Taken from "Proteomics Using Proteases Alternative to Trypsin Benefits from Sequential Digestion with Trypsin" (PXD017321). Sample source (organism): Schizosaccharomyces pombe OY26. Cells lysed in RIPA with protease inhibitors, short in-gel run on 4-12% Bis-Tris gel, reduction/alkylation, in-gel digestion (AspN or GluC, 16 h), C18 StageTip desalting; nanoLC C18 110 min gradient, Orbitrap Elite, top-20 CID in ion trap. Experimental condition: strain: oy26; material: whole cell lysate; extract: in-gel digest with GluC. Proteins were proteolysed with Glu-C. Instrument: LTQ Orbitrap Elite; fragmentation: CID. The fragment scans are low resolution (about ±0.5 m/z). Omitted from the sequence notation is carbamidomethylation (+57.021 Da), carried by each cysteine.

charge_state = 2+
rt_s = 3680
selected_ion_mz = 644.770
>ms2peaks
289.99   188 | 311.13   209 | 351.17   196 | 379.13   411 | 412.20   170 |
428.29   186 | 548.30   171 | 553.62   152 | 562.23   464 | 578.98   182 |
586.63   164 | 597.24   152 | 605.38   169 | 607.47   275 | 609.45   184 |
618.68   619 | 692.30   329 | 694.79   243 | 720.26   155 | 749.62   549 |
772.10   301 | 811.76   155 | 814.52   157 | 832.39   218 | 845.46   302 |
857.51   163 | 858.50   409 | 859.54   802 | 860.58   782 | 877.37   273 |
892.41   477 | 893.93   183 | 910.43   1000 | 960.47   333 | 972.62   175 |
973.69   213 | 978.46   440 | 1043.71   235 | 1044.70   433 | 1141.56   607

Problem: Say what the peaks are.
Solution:
* 311.13 = y2 +YE
* 412.20 = y3 +T
* 597.24 = y5 +GQ
* 910.43 = y8 +PTD
* 379.13 = b4
* 692.30 = b7 +PTD
* 877.37 = b9 +GQ
* 978.46 = b10 +T
* 1141.56 = b11 +Y
* 960.47 = b10-H2O
* 351.17 = a4

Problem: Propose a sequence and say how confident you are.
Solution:
1. YSGAPTDGQTYE [confident, 99%]

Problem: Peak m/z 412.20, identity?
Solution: m/z 412.20 represents y3, namely the last 3 residues (TYE), charge 1+.

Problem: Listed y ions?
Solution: y2, y3, y5 and y8.

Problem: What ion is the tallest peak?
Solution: m/z 910.43, ion y8, the last 8 residues (PTDGQTYE), charge 1+.

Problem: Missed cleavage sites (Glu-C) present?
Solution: Missed sites: 0.